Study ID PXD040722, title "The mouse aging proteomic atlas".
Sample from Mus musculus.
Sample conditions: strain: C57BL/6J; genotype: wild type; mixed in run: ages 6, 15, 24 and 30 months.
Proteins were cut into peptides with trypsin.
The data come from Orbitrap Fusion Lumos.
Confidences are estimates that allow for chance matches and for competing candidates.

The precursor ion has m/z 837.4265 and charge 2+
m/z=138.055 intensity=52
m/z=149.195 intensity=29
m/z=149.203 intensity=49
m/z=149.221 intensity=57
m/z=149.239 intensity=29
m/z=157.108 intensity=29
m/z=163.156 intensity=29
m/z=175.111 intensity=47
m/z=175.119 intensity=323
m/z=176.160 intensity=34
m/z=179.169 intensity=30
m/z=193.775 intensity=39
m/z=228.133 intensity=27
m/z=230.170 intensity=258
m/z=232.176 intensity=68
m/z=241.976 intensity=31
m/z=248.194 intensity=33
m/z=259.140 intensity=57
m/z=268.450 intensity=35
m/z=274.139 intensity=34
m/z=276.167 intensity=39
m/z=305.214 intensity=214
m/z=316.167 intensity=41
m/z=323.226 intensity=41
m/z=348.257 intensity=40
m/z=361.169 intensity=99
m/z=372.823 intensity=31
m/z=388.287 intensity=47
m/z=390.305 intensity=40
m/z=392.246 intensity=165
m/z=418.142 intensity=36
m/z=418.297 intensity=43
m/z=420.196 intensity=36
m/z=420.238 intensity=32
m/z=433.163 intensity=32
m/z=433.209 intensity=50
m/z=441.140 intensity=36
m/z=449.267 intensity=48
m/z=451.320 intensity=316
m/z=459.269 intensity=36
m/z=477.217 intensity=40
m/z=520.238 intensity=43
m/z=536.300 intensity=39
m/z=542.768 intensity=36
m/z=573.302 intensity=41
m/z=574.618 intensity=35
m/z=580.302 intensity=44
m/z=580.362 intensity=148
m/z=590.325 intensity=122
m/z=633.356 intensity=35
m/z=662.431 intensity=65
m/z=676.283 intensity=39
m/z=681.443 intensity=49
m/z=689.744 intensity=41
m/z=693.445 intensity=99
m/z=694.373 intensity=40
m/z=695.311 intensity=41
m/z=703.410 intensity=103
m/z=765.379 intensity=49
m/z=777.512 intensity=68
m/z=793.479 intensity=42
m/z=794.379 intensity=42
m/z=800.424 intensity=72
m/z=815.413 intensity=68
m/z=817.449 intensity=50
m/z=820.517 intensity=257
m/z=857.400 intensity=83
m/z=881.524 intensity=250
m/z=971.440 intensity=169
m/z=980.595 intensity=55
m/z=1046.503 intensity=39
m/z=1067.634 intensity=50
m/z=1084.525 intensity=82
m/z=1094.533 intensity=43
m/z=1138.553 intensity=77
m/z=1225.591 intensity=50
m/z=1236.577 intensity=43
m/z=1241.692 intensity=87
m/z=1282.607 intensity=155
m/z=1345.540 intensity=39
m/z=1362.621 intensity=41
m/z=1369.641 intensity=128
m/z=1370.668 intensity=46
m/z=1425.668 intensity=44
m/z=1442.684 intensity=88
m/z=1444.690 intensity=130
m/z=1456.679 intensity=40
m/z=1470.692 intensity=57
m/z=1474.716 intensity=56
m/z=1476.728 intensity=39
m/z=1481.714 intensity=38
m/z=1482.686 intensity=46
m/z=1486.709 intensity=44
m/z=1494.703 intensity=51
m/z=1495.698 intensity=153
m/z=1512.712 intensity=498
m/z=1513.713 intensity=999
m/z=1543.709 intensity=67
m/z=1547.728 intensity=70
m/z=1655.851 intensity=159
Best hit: [+304.2071]-SGSGTM[+31.9898]NLGGSLTR [very likely]
Chemical formula: C60[13C]7H117N19[15N]2O26S
Theoretical neutral mass: 1672.8375 Da
Precursor mass error: +0.6 ppm
Backbone bonds with an ion: 9 of 13
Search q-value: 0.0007
Protein: F-actin-capping protein subunit beta (Capzb, P47757)
Residues: 182-195
Species: Mus musculus
Order not fixed by the main ion series: G4-T5, G9-L12
What each peak is:
ion	m/z
y1+	175.119
tag ion	305.214
b7+	971.440
b1+	392.246
y13+	1282.607
y6+	590.325
y7+	703.410
b6+	857.400
b8+	1084.525
y11+	1138.553
y8-NH3+	800.424
y2-NH3+	259.140
y12+	1225.591
y8+	817.449
b2+	449.267
y6-NH3+	573.302
b5+	694.373
b3+	536.300
y2+	276.167
b13-H2O+	1481.714
y1-H2O+	157.108
internal LGG	228.133